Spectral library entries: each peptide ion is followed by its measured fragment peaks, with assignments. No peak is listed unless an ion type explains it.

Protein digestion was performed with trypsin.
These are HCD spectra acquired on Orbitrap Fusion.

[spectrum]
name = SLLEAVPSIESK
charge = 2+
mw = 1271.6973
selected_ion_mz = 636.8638
- 660.364, int 100 y6
- 173.130, int 53 a2
- 201.126, int 46 b2
- 830.472, int 33 y8
- 959.515, int 27 y9
- 243.137, int 24 int(LE)
- 314.175, int 20 int(LEA)
- 759.433, int 20 y7
- 427.224, int 15 int(PSIE)
- 1072.598, int 14 y10
- 314.212, int 14 b3
- 215.142, int 13 int(LE-CO)
- 363.192, int 8 y3
- 234.148, int 7 y2
- 514.289, int 7 b5
- 443.257, int 6 b4
- 642.354, int 6 y6-H2O
- 345.181, int 6 y3-H2O
- 941.506, int 5 y9-H2O
- 280.169, int 5 int(PSI-H2O)
- 425.245, int 5 b4-H2O
- 476.276, int 4 y4
- 563.310, int 4 y5
- 496.282, int 4 b5-H2O
- 298.180, int 4 int(PSI)
- 185.094, int 3 int(PS)
- 330.685, int 3 y6++
- 296.201, int 3 b3-H2O
- 413.245, int 3 int(LEAV)
- 147.114, int 3 y1
- 227.178, int 3 int(LL)
- 129.103, int 2 y1-H2O
- 201.090, int 2 int(EA)
- 199.183, int 2 int(LL-CO)
- 613.358, int 2 b6
- 486.295, int 2 a5
- 300.160, int 2 int(EAV)
- 312.159, int 2 int(SIE-H2O)
- 330.170, int 2 int(SIE)
- 197.131, int 2 int(VP)
- 167.083, int 2 int(PS-H2O)
- 130.088, int 1 y1-NH3
- 415.260, int 1 a4
- 356.223, int 1 int(LLE)
- 217.083, int 1 int(ES)
Confidence in the match: secure

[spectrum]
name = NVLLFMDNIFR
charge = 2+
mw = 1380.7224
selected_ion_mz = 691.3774
- 186.126, int 100 a2
- 942.460, int 79 y7
- 214.121, int 68 b2
- 1055.544, int 62 y8
- 1168.628, int 57 y9
- 327.207, int 53 b3
- 795.391, int 29 y6
- 549.320, int 24 y4
- 664.349, int 13 y5
- 199.183, int 10 int(LL-CO)
- 227.178, int 10 int(LL)
- 175.121, int 9 y1
- 120.082, int 8 immonium F
- 322.191, int 7 y2
- 440.291, int 6 b4
- 299.210, int 4 a3
- 532.291, int 4 y4-NH3
- 309.192, int 3 b3-H2O
- 261.163, int 3 int(LF)
- 233.167, int 3 int(LF-CO)
Confidence in the match: secure